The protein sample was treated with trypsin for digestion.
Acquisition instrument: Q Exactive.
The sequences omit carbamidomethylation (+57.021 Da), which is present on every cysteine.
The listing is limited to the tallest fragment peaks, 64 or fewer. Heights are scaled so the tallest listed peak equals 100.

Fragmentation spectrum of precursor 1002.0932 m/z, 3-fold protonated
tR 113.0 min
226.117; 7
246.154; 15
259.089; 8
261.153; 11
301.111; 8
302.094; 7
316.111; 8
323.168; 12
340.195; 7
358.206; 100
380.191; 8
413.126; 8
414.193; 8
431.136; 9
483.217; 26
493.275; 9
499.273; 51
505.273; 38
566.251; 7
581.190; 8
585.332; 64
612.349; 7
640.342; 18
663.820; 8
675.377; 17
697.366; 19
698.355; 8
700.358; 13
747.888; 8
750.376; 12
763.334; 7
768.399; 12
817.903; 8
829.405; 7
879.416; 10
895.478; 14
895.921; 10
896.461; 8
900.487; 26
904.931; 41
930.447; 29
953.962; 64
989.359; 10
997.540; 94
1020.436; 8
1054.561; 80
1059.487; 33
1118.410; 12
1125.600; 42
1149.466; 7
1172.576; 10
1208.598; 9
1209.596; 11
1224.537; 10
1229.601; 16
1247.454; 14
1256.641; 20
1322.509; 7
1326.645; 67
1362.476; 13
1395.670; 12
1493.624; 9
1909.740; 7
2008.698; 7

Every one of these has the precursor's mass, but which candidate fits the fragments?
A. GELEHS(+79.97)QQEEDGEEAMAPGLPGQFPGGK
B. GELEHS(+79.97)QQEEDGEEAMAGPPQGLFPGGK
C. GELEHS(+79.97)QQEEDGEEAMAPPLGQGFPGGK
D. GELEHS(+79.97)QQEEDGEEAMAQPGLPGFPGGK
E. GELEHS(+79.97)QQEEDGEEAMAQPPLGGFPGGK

(B)
Matched b and y ion counts: 13 for A, 15 for B, 12 for C, 12 for D and 12 for E.

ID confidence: 99%
Fragment matches:
- 261.153: y3 +GGK
- 358.206: y4 +P
- 505.273: y5 +F
- 675.377: y7 +GL
- 900.487: y9 +PQ
- 997.540: y10 +P
- 499.273: y10(2+)
- 1054.561: y11 +G
- 1125.600: y12 +A
- 1256.641: y13 +M
- 566.251: b5
- 989.359: b8 +S(+79.97)QQ
- 1118.410: b9 +E
- 1247.454: b10 +E
- 1362.476: b11 +D
- 340.195: y4-18
- 763.334: b7-98
- 1020.436: b9-98
- 1149.466: b10-98
- 1909.740: b18-98
- 226.117: int PQ
- 259.089: int EE
- 302.094: int EDG
- 316.111: int GEE
- 323.168: int PPQ
- 380.191: int LEH
- 431.136: int EEDG
- 493.275: int PPQGL
- 640.342: int PPQGLF